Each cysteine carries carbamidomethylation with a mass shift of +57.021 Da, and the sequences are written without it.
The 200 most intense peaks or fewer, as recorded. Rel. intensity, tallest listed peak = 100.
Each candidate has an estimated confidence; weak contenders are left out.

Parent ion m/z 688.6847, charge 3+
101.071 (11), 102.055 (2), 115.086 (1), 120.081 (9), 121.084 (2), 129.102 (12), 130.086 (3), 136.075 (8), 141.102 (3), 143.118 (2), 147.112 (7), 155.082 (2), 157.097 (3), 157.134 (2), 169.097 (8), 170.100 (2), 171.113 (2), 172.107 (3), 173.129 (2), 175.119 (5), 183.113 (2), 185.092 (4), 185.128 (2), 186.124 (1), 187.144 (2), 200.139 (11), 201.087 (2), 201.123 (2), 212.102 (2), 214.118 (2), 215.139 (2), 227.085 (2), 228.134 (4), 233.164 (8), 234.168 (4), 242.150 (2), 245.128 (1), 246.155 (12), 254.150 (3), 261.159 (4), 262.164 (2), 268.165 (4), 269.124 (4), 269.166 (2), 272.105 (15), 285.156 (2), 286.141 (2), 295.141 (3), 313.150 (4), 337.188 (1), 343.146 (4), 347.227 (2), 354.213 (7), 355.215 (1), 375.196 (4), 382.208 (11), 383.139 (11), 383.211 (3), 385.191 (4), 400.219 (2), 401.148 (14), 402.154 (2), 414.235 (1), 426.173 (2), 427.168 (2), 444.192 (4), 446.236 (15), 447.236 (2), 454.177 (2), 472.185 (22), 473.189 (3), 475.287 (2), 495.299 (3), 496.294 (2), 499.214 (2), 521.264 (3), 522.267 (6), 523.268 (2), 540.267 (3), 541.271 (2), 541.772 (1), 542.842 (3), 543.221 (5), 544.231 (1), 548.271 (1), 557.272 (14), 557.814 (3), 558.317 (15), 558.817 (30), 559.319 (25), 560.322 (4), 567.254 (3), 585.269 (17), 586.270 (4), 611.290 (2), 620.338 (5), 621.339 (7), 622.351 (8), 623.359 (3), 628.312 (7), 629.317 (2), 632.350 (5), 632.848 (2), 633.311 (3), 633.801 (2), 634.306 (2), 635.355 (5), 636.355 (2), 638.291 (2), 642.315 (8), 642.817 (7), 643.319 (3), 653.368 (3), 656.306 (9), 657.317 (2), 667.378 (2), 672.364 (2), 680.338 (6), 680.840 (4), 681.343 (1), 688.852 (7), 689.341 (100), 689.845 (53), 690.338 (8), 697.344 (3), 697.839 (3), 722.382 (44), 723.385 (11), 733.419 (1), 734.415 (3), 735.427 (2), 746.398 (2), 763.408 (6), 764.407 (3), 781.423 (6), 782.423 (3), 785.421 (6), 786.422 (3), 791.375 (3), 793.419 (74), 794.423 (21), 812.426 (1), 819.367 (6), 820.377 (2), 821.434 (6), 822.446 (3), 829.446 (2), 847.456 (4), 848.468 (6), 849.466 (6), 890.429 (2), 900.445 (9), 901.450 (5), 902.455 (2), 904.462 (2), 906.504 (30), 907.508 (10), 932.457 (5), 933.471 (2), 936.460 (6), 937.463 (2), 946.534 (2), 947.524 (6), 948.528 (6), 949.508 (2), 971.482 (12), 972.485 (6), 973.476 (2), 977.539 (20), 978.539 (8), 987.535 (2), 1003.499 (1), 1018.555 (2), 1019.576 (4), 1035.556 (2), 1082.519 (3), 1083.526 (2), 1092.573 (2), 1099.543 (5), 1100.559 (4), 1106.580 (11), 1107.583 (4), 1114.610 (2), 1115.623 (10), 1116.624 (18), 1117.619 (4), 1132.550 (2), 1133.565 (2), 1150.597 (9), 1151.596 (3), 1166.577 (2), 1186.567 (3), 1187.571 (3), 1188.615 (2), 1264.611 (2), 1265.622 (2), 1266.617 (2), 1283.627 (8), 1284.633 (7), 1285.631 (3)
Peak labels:
- 147.112: y1
- 347.227: y3
- 475.287: y4
- 622.351: y5
- 785.421: y6
- 900.445: y7
- 971.482: y8
- 1099.543: y9
- 1186.567: y10
- 1283.627: y11
- 642.315: y11++
- 212.102: b3
- 269.124: b4
- 382.208: b5
- 653.368: b8
- 781.423: b9
- 129.102: y1-H2O
- 130.086: y1-NH3
- 1082.519: y9-NH3
- 585.269: y10-NH3++
- 1265.622: y11-H2O
- 633.311: y11-H2O++
- 633.801: y11-NH3++
- 697.344: y12-H2O++
- 697.839: y12-NH3++
- 522.267: b7-H2O
- 635.355: b8-H2O
- 763.408: b9-H2O
- 354.213: a5
- 228.134: int GLG
- 268.165: int PGL
- 295.141: int QPS-H2O
- 313.150: int QPS
- 400.219: int GTIQ
- 499.214: int PSQAD
- 101.071: immonium Q
- 120.081: immonium F
- 136.075: immonium Y
- 121.084: immonium F isotope
- 269.166: int PGL isotope
- 355.215: a5 isotope
- 383.211: b5 isotope
- 523.268: b7-H2O isotope
- 623.359: y5 isotope
- 634.306: y11-NH3++ isotope
- 636.355: b8-H2O isotope
- 642.817: y11++ isotope
- 643.319: y11++ 2nd isotope
- 764.407: b9-H2O isotope
- 782.423: b9 isotope
- 786.422: y6 isotope
- 901.450: y7 isotope
- 902.455: y7 2nd isotope
- 972.485: y8 isotope
- 1083.526: y9-NH3 isotope
- 1187.571: y10 isotope
- 1266.617: y11-H2O isotope
- 1284.633: y11 isotope
- 1285.631: y11 2nd isotope
Match: GGPGLGTIQPSQADYFQTVK 99%
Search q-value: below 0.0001
Measured neutral mass: 2063.032 Da
Order not fixed by the main ion series: G1-P3, G6-I8, T18-V19
Looks chimeric with: IFPAVNIVASSTR/2 at m/z 687.89, with y1 175.119, b2 261.159, y5 521.264, y6 620.338, y7 733.419, y9 946.534

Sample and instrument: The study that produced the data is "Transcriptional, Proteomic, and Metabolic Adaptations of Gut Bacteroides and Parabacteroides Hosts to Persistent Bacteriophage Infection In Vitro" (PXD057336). Protein cleavage by trypsin. Fragmentation: HCD; instrument: Orbitrap Exploris 480.